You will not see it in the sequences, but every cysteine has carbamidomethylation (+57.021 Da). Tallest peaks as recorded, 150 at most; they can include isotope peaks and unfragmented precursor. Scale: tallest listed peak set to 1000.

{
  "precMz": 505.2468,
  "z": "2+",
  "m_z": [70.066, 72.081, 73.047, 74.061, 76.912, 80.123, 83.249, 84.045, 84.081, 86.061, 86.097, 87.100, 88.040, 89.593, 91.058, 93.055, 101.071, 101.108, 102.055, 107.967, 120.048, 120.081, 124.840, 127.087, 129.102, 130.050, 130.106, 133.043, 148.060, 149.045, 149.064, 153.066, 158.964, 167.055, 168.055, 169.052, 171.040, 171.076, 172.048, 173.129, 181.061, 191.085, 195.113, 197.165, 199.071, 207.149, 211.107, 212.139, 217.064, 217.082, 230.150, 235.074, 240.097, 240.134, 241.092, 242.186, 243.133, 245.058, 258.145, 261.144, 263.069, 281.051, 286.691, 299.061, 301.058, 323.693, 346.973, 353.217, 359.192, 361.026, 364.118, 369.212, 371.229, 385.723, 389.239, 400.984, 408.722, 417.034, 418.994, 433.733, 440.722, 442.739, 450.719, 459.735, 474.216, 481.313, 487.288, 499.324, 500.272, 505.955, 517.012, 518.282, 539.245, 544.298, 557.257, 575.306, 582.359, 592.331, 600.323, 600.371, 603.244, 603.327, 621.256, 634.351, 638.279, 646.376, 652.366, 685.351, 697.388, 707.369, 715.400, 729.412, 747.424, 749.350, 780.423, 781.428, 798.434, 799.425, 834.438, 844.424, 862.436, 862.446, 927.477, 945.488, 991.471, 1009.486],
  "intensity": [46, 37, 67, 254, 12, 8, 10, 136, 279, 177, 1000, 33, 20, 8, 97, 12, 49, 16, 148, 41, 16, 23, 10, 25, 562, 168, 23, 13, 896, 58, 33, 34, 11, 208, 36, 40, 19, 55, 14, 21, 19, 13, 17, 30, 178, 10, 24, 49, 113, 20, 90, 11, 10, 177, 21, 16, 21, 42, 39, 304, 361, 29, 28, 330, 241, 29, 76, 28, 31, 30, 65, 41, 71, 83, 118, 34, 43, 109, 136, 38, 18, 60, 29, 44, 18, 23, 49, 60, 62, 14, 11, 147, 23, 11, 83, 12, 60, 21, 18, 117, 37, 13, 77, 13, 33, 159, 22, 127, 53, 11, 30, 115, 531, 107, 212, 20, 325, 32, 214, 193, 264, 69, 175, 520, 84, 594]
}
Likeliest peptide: M[+15.9949]DTKEKLE - 0.99
PTMs: oxidation on M1
Calculated monoisotopic mass: 1008.4798 Da
Precursor mass error: -0.7 ppm
Share of listed intensity explained: 59%
Bonds covered: 7 of 7
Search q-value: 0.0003
Identified fragments: 86.097 -> imm(L/I), 148.060 -> y1, 1009.486 -> prec, 747.424 -> y6, 263.069 -> b2, 798.434 -> b7-CH4SO, 261.144 -> y2, 84.081 -> imm(K-NH3), 862.436 -> b7, 74.061 -> imm(T), 834.438 -> a7, 844.424 -> b7-H2O, 199.071 -> b2-CH4SO, 130.050 -> y1-H2O, 646.376 -> y5, 102.055 -> imm(E), 518.282 -> y4, 84.045 -> imm(E-H2O), 685.351 -> b6-CH4SO, 389.239 -> y3, 729.412 -> y6-H2O, 749.350 -> b6, 557.257 -> b5-CH4SO, 621.256 -> b5, 371.229 -> y3-H2O, 862.446 -> y7, 364.118 -> b3, 500.272 -> y4-H2O, 499.324 -> KEKL internal, 487.288 -> TKEK internal, 245.058 -> b2-H2O, 603.244 -> b5-H2O, 87.100 -> imm(L/I) 13C, 149.064 -> y1 13C, 359.192 -> TKE internal, 323.693 -> y5 2+, 243.133 -> y2-H2O, 88.040 -> imm(D), 474.216 -> DTKE internal, 101.108 -> imm(K), 120.048 -> a1, 235.074 -> a2

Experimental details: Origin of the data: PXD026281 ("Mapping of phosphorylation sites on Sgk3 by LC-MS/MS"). The biological source of the sample is Homo sapiens. Conditions of this sample: strain: HEK 293T cells (expression host); material: purified recombinant Sgk3 protein; extract: GluC digest. Proteins were subjected to digestion with Glu-C. Note that the instrument was Q Exactive. These are deconvoluted peaks, so an ion of higher charge, the precursor included, can appear at its 1+ m/z.